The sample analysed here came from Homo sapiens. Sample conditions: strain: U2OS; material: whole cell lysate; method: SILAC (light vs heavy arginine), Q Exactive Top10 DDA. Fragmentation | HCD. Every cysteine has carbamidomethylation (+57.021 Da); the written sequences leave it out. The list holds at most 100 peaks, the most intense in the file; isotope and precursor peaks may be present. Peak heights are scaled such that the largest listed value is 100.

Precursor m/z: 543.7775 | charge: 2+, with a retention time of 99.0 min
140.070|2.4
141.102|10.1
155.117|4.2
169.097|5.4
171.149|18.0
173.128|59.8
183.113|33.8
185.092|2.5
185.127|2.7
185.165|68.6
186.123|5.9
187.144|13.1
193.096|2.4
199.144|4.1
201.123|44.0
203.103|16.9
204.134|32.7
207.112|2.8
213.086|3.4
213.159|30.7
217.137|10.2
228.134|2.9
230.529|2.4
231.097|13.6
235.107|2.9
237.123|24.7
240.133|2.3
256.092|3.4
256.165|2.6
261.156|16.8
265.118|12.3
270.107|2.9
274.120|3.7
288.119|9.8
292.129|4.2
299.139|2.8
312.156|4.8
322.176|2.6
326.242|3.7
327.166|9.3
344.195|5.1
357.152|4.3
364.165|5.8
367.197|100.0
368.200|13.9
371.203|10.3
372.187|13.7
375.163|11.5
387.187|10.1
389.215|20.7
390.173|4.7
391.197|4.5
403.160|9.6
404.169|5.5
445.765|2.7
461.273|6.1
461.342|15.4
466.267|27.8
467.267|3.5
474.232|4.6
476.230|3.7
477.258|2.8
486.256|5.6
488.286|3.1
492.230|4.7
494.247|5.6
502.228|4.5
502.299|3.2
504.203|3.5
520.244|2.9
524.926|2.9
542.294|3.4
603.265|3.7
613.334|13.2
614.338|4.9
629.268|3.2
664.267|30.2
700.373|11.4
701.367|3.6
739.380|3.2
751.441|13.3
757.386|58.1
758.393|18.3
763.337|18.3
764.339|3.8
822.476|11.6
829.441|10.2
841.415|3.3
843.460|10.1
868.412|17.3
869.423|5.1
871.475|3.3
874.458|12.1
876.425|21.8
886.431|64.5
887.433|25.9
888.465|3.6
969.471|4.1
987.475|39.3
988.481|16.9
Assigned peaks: y2 +KG 204.134 | y3 +Y 367.197 | y4 +V 466.267 | y5 +F 613.334 | y6 +S 700.373 | y7 +G 757.386 | y8 +E 886.431 | y9 +T 987.475 | y9^2+ 494.247 | b2 +VT 201.123 | b4 +EG 387.187 | y2-H2O 186.123 | y7-H2O 739.380 | y8-H2O 868.412 | y9-H2O 969.471 | b2-H2O 183.113 | b3-H2O 312.156 | a2 173.128 | internal-TE-CO 203.103 | internal-SF-CO 207.112 | internal-TE-H2O 213.086 | internal-TE 231.097 | internal-SF 235.107 | internal-TEG-H2O 270.107 | internal-GSF-H2O 274.120 | internal-TEG 288.119 | internal-GSF 292.129 | internal-GSFV 391.197 | y3 M+1 368.200 | y4 M+1 467.267 | y5 M+1 614.338 | y7 M+1 758.393 | y8-H2O M+1 869.423 | y8 M+1 887.433 | y9 M+1 988.481
Candidates: {"VTEGSFVYKG": "99%"}
Formula: C50H75N11O16
Precursor mass error: +1.0 ppm
Backbone bonds with an ion: 8 of 9
Protein's organism: Homo sapiens